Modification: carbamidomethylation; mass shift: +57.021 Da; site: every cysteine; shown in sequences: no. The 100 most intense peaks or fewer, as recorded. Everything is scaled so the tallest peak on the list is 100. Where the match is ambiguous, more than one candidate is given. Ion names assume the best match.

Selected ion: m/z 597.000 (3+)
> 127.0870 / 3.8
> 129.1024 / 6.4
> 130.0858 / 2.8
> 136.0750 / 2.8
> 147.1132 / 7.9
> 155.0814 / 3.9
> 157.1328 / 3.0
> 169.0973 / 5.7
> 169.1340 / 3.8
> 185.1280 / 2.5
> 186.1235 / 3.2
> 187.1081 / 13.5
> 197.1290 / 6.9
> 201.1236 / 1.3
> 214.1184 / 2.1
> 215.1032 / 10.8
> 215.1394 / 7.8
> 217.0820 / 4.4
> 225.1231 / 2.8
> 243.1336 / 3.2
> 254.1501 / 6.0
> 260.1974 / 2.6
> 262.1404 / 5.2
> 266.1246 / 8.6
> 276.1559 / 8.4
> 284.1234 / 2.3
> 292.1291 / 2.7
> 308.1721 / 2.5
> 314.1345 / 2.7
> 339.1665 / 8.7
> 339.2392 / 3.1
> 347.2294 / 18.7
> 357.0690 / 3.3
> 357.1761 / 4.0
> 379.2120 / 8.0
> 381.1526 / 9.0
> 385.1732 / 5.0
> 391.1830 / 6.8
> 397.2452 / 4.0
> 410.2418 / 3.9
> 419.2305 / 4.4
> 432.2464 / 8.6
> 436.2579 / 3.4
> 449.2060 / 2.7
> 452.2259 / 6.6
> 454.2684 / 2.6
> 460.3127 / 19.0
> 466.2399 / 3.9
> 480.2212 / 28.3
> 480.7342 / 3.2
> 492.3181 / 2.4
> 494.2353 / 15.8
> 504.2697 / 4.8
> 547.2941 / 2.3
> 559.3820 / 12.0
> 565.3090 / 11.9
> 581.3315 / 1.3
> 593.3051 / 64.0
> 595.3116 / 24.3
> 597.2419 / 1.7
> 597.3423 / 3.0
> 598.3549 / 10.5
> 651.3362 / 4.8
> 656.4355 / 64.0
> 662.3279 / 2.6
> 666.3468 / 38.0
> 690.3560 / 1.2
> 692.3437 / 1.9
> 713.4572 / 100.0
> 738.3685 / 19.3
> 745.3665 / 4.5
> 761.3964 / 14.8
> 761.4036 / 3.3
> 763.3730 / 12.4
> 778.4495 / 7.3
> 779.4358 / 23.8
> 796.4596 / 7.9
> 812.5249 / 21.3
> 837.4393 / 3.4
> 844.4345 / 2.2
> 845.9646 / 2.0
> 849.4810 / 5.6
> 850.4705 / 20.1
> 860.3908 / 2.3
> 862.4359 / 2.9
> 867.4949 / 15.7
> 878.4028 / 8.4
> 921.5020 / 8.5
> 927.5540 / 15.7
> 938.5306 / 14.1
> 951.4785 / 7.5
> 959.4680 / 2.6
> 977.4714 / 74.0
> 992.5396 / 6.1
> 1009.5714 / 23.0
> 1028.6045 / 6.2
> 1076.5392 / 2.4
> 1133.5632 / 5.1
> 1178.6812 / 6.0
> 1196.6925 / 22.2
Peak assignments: 147.1132 [y(1) +K]; 260.1974 [y(2) +I]; 347.2294 [y(3) +S]; 460.3127 [y(4) +I]; 559.3820 [y(5) +V]; 656.4355 [y(6) +P]; 713.4572 [y(7) +G]; 812.5249 [y(8) +V]; 927.5540 [y(9) +D]; 1028.6045 [y(10) +T]; 1196.6925 [y(12) +PA]; 215.1032 [b(2) +VN[Deamidated]]; 480.2212 [b(5) +AGH]; 593.3051 [b(6) +I]; 690.3560 [b(7) +P]; 761.3964 [b(8) +A]; 862.4359 [b(9) +T]; 977.4714 [b(10) +D]; 1076.5392 [b(11) +V]; 1133.5632 [b(12) +G]; 129.1024 [y(1)-H2O]; 130.0858 [y(1)-NH3]; 1178.6812 [y(12)-H2O]; 779.4358 [y(16)-NH3++]; 844.4345 [b(9)-H2O]; 959.4680 [b(10)-H2O]; 187.1081 [a(2)]; 452.2259 [a(5)]; 565.3090 [a(6)]; 127.0870 [GP-CO internal]; 155.0814 [GP internal]; 169.0973 [PA internal]; 169.1340 [PV-CO internal]; 197.1290 [PV internal]; 201.1236 [IS internal]; 217.0820 [TD internal]; 254.1501 [VGP internal]; 266.1246 [AGH internal]; 308.1721 [GHI internal]; 379.2120 [AGHI internal]; 381.1526 [N[Deamidated]AGH internal]; 385.1732 [PATD internal]; 397.2452 [PVIS internal]
Top hit: VN[Deamidated]AGHIPATDVGPVISIK (high)
Modified residues: deamidation on N2
Calculated mass: 1787.9781 Da
Intensity explained: 62%
Backbone bonds with an ion: 14 of 17
Species: Trichoplusia ni
Neutral mass: 1787.978 Da
Order not shown by the fragments: V1-N2, A3-H5

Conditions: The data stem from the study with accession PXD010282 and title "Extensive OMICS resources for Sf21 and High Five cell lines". Species in the dataset: Spodoptera frugiperda and Trichoplusia ni. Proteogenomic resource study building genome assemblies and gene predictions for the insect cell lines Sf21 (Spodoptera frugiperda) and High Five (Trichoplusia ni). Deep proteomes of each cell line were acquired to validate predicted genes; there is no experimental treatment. Recorded for this sample: strain: High Five; material: cells; extract: tryptic peptides, high pH reversed-phase prefractionated; method: MaxQuant Andromeda peak list, HCD FTMS. Peptides were produced with trypsin as the protease. The peak lists were processed by MaxQuant, which moves fragments of known charge to their 1+ m/z.